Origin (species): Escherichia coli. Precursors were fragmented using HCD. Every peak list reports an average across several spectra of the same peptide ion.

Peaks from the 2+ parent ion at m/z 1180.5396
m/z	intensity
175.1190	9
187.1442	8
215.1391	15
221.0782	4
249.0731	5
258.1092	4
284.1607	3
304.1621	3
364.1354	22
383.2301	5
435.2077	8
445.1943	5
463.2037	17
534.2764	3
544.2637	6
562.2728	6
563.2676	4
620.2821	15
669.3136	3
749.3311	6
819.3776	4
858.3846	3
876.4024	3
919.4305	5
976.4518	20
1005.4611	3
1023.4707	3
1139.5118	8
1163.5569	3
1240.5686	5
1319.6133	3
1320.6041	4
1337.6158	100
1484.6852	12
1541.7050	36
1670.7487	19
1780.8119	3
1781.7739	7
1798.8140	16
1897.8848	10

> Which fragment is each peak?
  175.1190 y1
  304.1621 y2
  435.2077 y3
  563.2676 y5
  620.2821 y6
  749.3311 y7
  919.4305 y9
  976.4518 y10
  1139.5118 y11
  1240.5686 y12
  1337.6158 y13
  669.3136 y13^2
  1484.6852 y14
  1541.7050 y15
  1670.7487 y16
  1798.8140 y17
  1897.8848 y18
  215.1391 b2
  364.1354 b3
  463.2037 b4
  562.2728 b5
  819.3776 b7
  876.4024 b8
  1023.4707 b9
  1319.6133 y13-H2O
  1320.6041 y13-NH3
  1781.7739 y17-NH3
  445.1943 b4-H2O
  544.2637 b5-H2O
  858.3846 b8-H2O
  1005.4611 b9-H2O
  1780.8119 b17-NH3
  187.1442 a2
  534.2764 a5
  221.0782 internal-C[Methylthio]V-CO
  249.0731 internal-C[Methylthio]V
  258.1092 internal-QE

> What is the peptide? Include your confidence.
TLC[Methylthio]VVQEGFPTYGGLEGGAMER
Certainty: near certain

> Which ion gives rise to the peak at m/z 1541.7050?
m/z 1541.7050 is y15: the last 15 residues (GFPTYGGLEGGAMER), charge 1+.